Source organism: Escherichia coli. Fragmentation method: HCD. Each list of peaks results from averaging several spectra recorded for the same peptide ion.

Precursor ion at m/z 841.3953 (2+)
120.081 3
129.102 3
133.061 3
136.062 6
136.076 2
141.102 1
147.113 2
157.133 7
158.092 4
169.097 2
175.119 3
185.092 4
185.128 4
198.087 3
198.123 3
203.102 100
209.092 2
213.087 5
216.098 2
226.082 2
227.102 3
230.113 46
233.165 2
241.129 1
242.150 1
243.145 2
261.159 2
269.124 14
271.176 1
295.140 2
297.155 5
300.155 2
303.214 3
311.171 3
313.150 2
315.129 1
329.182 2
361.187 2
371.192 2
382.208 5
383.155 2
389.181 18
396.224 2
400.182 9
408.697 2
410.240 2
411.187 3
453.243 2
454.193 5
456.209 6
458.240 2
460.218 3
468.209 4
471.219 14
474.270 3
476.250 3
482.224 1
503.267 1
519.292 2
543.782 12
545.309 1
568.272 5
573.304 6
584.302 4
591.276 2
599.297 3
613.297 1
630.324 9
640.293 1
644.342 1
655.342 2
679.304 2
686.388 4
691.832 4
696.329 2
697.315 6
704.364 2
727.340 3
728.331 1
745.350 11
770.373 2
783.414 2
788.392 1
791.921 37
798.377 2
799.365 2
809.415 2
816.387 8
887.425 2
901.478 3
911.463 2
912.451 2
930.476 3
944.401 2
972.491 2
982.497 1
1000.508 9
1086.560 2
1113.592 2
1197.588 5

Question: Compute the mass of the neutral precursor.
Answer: 1680.776 Da [(m/z − 1.00728) × 2].

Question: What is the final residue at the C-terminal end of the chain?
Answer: That is serine (S).

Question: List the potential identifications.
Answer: ALPQYLQDALAS[Phospho]QPS, confident, 99%

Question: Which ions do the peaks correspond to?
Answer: 136.08 imm Y; 157.13 a_2; 185.09 y_2-H2O; 185.13 b_2; 203.10 y_2; 300.16 DAL internal; 313.15 y_3-H2O; 315.13 QDA internal; 371.19 DALA internal; 389.18 PQY internal; 400.18 y_4-H3PO4; 410.24 b_4; 471.22 y_5-H3PO4; 545.31 a_5; 573.30 b_5; 584.30 y_6-H3PO4; 630.32 PQYLQ internal; 655.34 y_7-H3PO4; 686.39 b_6; 745.35 PQYLQD internal; 770.37 y_8-H3PO4; 911.46 b_8-H2O; 912.45 b_8-NH3; 982.50 b_9-H2O; 1000.51 b_9; 1113.59 b_10

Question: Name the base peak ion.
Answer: The signal at m/z 203.102 is annotated y_2: the last 2 residues (PS), charge 1+.

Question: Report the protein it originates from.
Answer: Polyamine aminopropyltransferase (speE, P09158), residues 274 to 288.